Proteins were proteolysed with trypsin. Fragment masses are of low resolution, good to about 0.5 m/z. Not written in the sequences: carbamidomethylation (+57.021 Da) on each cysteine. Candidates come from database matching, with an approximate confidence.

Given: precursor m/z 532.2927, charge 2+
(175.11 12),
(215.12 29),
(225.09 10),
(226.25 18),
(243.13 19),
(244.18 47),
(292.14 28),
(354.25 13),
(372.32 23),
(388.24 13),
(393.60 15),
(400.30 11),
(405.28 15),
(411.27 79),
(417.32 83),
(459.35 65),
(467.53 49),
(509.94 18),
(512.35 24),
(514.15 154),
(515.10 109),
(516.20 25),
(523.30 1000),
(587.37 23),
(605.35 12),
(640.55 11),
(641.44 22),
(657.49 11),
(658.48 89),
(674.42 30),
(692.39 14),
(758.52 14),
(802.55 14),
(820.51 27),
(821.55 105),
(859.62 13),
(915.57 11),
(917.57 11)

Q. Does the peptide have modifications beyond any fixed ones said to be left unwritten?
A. None to report.

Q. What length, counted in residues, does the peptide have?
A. 9 residues.

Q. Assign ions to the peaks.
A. 215.12 is a2; 244.18 is y2; 372.32 is y3; 459.35 is y4; 512.35 is y5-18; 523.30 is p-18^2; 587.37 is b5-18; 605.35 is b5; 641.44 is y6-17; 658.48 is y6; 674.42 is b6-18; 692.39 is b6; 820.51 is b7; 821.55 is y7

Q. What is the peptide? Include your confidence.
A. ELYQASKPK
ID confidence: confident, 99%

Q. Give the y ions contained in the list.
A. y2, y3, y4, y6 and y7.